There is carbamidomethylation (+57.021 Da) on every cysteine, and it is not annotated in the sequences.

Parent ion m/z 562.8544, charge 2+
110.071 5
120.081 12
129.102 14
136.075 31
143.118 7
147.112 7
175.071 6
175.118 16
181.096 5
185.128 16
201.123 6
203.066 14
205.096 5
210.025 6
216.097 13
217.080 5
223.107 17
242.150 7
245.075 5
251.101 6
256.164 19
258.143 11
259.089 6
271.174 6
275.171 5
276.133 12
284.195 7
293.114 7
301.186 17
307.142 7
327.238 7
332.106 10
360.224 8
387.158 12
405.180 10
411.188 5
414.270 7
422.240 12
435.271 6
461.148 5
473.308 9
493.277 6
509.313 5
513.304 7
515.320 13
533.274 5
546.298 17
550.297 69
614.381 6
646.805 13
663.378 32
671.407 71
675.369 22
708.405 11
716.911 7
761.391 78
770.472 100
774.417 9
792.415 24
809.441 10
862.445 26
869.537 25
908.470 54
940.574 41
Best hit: LAAVVGVTIGPK (99%)
Chemical formula: C52H93N13O14
Calculated monoisotopic mass: 1123.6965 Da
Error: -2.0 ppm
Intensity explained: 34%
Bond coverage: 9 of 11
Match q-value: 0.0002
From protein: Uncharacterized protein (PPAR00522_LOCUS17685, A0A7S0VJG3)
Position in protein: 58-69
Neutral mass: 1123.694 Da
Marked peaks:
129.102 → y1-H2O
147.112 → y1
185.128 → b2
242.150 → internal AAV
256.164 → b3
258.143 → internal GVT
301.186 → y3
414.270 → y4
435.271 → y9^2
515.320 → y5
614.381 → y6
671.407 → y7
770.472 → y8
869.537 → y9
940.574 → y10

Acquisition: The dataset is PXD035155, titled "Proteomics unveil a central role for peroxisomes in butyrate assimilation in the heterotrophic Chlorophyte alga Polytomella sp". Sample source (organism): Polytomella sp. SAG 198.80. The sample was digested using trypsin. Data acquired on Q Exactive HF.